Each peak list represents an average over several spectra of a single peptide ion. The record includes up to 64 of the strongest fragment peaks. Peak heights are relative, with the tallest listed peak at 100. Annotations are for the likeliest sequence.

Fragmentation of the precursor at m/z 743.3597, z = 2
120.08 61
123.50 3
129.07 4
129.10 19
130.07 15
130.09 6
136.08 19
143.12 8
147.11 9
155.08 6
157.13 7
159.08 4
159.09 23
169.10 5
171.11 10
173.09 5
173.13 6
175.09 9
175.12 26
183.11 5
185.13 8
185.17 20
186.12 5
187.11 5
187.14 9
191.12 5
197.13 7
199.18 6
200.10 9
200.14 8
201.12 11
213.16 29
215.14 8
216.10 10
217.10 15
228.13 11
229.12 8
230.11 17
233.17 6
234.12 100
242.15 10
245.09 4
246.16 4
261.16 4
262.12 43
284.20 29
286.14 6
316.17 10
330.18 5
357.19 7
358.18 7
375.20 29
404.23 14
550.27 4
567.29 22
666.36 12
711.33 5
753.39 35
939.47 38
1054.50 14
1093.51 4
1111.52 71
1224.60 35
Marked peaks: 234.12 [a2], 1111.52 [y10], 120.08 [imm(F)], 262.12 [b2], 939.47 [y8], 753.39 [y7], 1224.60 [y11], 375.20 [b3], 175.12 [y1], 159.09 [imm(W)], 567.29 [y5], 136.08 [imm(Y)], 230.11 [int GTA], 404.23 [y4], 1054.50 [y9], 666.36 [y6], 171.11 [int LG], 143.12 [int LG-CO], 357.19 [b3-H2O], 358.18 [b3-NH3], 233.17 [int FL-CO], 286.14 [int LGD], 155.08 [int TA-H2O], 169.10 [int SV-H2O], 330.18 [y3-NH3], 187.11 [int SV], 173.09 [int TA], 550.27 [y5-NH3], 261.16 [int FL], 246.16 [y2], 245.09 [b2-NH3], 159.08 [int GT], 1093.51 [y10-H2O]
Putative peptide: NFLGDWSVYGTAR
Conf.: secure
Mods: none; Elemental formula: C68H96N18O20; Explained intensity: 68%; Source protein: MltA-interacting protein (mipA, P0A908); Protein positions: 206-218; Order not shown by the fragments: N1-F2, G10-T11

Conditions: The specimen is from Escherichia coli. The technique used to fragment the peptides was HCD.